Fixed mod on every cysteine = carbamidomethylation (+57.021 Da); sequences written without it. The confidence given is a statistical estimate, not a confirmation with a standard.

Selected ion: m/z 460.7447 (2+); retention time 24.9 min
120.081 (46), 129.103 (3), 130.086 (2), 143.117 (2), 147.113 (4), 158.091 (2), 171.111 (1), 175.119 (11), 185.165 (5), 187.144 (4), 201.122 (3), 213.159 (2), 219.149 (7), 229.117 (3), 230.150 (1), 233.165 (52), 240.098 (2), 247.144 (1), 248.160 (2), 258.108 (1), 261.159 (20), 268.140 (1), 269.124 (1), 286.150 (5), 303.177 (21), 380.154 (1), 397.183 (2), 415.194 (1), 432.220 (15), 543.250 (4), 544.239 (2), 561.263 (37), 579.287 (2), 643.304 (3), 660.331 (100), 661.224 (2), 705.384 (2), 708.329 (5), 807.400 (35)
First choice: LFVEEQR
Probability: 99%
Competing matches: nothing close
Mods: none | Theoretical neutral mass: 919.4763 Da | Mass error: -1.6 ppm | Bond coverage: 6 of 6 | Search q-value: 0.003
Peak identities: 175.119 is y1 +R, 303.177 is y2 +Q, 432.220 is y3 +E, 561.263 is y4 +E, 660.331 is y5 +V, 807.400 is y6 +F, 261.159 is b2 +LF, 158.091 is y1-NH3, 286.150 is y2-NH3, 415.194 is y3-NH3, 543.250 is y4-H2O, 544.239 is y4-NH3, 643.304 is y5-NH3, 233.165 is a2, 201.122 is internal VE-CO, 219.149 is internal FV-CO, 229.117 is internal VE, 240.098 is internal EQ-H2O, 247.144 is internal FV, 258.108 is internal EQ, 120.081 is F immonium

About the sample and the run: The digest was prepared with trypsin. MS instrument: Q Exactive HF | fragmentation: HCD.